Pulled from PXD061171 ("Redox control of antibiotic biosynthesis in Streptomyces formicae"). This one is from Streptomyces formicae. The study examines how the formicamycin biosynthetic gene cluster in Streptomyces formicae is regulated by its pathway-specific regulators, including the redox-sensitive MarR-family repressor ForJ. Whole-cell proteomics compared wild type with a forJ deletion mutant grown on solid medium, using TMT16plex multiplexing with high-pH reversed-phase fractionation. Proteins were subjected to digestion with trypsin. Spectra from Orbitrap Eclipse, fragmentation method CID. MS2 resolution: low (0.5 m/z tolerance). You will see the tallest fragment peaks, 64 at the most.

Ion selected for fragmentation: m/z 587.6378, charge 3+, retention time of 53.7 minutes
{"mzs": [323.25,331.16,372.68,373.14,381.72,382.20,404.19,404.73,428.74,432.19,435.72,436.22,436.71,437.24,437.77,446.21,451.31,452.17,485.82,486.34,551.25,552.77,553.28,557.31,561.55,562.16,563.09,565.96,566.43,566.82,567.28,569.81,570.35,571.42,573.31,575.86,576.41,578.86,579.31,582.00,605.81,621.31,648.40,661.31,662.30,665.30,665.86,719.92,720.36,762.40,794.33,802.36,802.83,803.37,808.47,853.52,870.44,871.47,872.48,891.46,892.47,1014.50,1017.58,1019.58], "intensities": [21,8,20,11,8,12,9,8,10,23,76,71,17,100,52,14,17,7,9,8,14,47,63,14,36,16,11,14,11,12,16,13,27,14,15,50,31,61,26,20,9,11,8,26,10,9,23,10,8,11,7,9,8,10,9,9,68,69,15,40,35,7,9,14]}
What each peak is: y3 +WAR 432.19, y8 870.44, y8^2 435.72, b5 661.31, b6 +T 762.40, b7 +E 891.46, b7^2 446.21, b12^2 665.30, b14^2 +WA 794.33, y5-H2O 570.35, b4-NH3 573.31, b7-H2O^2 437.24, b5+i 662.30
Peptide call: (+304.21)-GGNGATEPGQGVWAR
Probability: 90%
Next best: none
PTMs: a TMTpro tag on the N-terminus
Calculated monoisotopic mass: 1759.8926 Da
Precursor error: -0.6 ppm
Matched intensity: 29%
Bond coverage: 5 of 14
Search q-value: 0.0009
From protein: Peptide chain release factor 1 (prfA, A0A291QG51)
Protein positions: 163-177
Species: Streptomyces formicae